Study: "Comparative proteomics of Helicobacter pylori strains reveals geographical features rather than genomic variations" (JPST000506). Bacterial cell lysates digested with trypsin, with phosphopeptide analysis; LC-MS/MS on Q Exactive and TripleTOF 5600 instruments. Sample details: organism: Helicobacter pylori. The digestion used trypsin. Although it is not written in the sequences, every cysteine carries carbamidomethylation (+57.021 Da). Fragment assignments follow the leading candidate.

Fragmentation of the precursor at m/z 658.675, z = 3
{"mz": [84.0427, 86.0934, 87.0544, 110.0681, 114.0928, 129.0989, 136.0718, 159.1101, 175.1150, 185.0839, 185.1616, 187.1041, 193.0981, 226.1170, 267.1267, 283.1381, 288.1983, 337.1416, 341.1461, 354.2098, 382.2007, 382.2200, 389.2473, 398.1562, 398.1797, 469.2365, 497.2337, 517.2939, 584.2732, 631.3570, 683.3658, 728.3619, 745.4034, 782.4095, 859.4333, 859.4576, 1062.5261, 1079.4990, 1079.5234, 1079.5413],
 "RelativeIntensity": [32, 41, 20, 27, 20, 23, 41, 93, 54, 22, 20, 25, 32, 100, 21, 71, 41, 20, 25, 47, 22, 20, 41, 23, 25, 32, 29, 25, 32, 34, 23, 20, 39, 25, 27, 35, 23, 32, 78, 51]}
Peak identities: imm. N at 87.0544 | a2 at 159.1101 | b2 at 187.1041 | internal PQG at 283.1381 | y2 at 288.1983 | internal DPQ at 341.1461 | y3 at 389.2473 | b6 at 584.2732 | y5 at 631.3570 | y6-NH3 at 728.3619 | y6 at 745.4034 | b8 at 782.4095 | y7 at 859.4333 | y9 at 1079.5234
Leading candidate: SVDPQGVVIGYNNNQTLR (99%)
Monoisotopic mass: 1972.9967 Da
Precursor neutral mass: 1973.003 Da
Residues the ladder does not order: S1-V2, D3-G6, G10-Y11, N14-Q15, L17-R18